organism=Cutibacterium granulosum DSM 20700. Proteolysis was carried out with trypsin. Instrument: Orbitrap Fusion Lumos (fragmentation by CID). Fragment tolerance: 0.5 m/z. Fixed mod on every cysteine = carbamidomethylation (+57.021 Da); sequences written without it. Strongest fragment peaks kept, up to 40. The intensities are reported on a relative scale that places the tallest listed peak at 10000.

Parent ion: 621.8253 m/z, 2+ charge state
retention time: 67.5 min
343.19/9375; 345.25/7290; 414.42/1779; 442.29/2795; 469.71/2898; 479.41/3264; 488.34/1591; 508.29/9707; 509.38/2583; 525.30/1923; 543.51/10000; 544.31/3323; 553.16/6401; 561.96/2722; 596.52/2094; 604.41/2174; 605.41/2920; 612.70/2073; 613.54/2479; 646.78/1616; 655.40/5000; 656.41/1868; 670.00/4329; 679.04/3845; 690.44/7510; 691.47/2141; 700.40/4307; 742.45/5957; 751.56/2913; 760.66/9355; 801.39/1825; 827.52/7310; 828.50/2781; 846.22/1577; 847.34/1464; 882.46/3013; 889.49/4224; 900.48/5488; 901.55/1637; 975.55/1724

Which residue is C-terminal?
It is arginine (R).

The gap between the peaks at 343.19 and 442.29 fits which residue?
The difference is 99.10, which corresponds to valine (V), residue mass 99.07.

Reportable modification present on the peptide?
No, there is none to report.

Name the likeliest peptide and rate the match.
{"GVMQHFTVPAR": "99%"}

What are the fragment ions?
343.19 is y3, 414.42 is y7^2, 442.29 is y4, 525.30 is a5 or y5-18, 543.51 is y5, 544.31 is y5 isotope, 553.16 is b5, 612.70 is prec-18^2, 690.44 is y6, 691.47 is y6 isotope, 700.40 is b6, 801.39 is b7, 827.52 is y7, 828.50 is y7 isotope, 882.46 is b8-18, 900.48 is b8, 901.55 is b8 isotope

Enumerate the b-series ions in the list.
b5, b6, b7 and b8.

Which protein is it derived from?
Glutamine synthetase (H641_07422, U1F9V5), residues 29 to 39.

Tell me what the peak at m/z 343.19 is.
Peak at m/z 343.19, assigned y3: the last 3 residues (PAR), charge 1+.

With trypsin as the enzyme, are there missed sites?
Zero missed sites.